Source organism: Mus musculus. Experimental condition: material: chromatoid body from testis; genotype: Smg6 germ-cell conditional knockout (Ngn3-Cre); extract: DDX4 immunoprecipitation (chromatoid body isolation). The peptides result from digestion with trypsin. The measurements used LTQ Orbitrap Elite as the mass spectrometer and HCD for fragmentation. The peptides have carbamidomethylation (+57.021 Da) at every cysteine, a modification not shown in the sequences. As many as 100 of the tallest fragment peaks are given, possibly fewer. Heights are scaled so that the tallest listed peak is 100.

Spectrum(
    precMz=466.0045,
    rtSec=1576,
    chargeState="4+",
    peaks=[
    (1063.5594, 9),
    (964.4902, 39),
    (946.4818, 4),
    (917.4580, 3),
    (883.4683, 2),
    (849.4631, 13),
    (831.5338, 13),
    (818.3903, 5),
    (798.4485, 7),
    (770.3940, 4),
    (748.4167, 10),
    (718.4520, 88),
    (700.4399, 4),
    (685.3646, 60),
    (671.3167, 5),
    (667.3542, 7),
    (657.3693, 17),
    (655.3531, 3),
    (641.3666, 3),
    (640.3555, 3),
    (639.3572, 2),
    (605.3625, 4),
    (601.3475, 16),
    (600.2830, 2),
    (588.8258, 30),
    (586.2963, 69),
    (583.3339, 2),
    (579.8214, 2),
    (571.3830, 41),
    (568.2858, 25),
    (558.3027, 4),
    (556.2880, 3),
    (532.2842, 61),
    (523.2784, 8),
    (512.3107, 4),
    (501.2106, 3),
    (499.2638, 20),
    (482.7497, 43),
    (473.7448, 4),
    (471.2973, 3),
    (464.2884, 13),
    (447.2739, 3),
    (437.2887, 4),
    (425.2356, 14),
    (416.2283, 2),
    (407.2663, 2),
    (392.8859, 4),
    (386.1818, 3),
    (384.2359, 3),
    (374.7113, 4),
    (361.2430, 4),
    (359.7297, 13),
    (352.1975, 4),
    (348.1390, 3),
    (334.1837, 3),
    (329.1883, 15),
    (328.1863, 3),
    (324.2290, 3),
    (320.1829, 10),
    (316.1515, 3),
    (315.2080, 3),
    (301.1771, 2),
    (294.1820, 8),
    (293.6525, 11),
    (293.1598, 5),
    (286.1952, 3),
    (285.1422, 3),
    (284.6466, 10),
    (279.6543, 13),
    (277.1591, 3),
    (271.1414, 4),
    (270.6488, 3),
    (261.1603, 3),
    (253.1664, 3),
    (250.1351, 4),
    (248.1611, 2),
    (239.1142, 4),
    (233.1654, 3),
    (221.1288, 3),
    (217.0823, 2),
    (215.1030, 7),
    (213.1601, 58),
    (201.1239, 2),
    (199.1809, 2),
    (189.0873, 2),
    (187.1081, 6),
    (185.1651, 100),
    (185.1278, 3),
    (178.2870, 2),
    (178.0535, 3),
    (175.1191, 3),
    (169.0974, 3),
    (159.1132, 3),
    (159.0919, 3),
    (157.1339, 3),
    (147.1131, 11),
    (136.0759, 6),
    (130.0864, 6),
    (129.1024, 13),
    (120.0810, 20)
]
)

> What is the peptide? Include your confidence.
{"LRNDSVIVDTFHGLFK": 0.99}

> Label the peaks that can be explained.
y1 147.1131, y2 294.1820, y3 407.2663, y4 464.2884, y5 601.3475, y5^2 301.1771, y6 748.4167, y6^2 374.7113, y7 849.4631, y7^2 425.2356, y8 964.4902, y8^2 482.7497, y9 1063.5594, y9^2 532.2842, y10^2 588.8258, y10^3 392.8859, b3 384.2359, b4 499.2638, b4^2 250.1351, b5 586.2963, b5^2 293.6525, b6 685.3646, b7 798.4485, b14^3 523.2784, y1-H2O 129.1024, y1-NH3 130.0864, y2-NH3 277.1591, y7-H2O^2 416.2283, y8-H2O 946.4818, y8-H2O^2 473.7448, y10-H2O^2 579.8214, b2-NH3 253.1664, b5-H2O 568.2858, b5-H2O^2 284.6466, b6-H2O 667.3542, b6-H2O^2 334.1837, a5 558.3027, a6 657.3693, internal SV-CO 159.1132, internal SV-H2O 169.0974, internal VI-CO 185.1651, internal SV 187.1081, internal DT-CO 189.0873, internal VI 213.1601, internal VD 215.1030, internal DT 217.0823, internal LF-CO 233.1654, internal LF 261.1603, internal VDT 316.1515, internal IVD 328.1863, internal RND 386.1818, internal DTFH 501.2106, Imm-F 120.0810

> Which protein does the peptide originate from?
Ubiquitin carboxyl-terminal hydrolase 4 (Usp4, P35123), residues 441 to 456.

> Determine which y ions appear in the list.
y1, y2, y3, y4, y5, y6, y7, y8, y9 and y10.

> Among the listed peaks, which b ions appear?
b3, b4, b5, b6, b7 and b14.

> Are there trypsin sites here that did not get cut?
No cut occurred after R2, so the count is 1.